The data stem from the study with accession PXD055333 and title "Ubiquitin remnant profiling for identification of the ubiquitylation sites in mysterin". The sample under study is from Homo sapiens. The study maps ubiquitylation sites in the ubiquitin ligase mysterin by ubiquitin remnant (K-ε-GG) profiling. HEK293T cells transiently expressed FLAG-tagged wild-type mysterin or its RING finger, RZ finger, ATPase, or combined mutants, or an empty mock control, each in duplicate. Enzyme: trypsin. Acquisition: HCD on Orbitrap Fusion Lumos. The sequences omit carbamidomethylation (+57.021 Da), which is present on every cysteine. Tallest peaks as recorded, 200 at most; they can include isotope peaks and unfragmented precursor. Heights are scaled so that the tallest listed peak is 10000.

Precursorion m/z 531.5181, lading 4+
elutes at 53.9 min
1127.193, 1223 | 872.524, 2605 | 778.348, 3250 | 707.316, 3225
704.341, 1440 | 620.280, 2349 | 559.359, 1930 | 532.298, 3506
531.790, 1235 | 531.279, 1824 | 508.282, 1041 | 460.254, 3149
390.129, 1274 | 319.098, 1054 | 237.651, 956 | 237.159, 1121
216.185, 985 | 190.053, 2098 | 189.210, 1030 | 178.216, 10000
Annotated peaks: 460.254 = y4 | 620.280 = y5 | 707.316 = y6 | 778.348 = y7
Shortlist:
1. GLQCHPSK[+114.0429]PLLASCGLDR	60%
Precursor neutral mass: 2122.043 Da